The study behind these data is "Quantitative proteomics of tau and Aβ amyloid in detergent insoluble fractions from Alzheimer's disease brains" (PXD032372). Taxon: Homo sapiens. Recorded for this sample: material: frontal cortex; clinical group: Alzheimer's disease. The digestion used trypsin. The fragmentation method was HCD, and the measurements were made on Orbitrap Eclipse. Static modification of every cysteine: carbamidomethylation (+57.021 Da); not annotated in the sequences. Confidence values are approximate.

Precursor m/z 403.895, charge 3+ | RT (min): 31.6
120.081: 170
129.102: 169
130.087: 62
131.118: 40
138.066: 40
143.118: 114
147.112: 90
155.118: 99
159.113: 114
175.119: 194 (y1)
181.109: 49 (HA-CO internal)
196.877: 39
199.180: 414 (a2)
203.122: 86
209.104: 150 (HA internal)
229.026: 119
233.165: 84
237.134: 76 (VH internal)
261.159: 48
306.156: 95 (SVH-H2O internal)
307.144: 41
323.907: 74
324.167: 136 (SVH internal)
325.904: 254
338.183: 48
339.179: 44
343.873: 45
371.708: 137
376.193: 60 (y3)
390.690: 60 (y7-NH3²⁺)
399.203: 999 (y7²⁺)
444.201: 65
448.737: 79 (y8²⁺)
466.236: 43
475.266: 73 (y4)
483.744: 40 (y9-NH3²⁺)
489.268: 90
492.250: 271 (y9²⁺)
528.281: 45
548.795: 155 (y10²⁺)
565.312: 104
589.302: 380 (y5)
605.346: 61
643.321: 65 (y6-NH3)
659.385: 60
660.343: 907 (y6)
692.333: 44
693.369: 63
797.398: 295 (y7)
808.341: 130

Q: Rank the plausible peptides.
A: LISVHANVNSR [99%]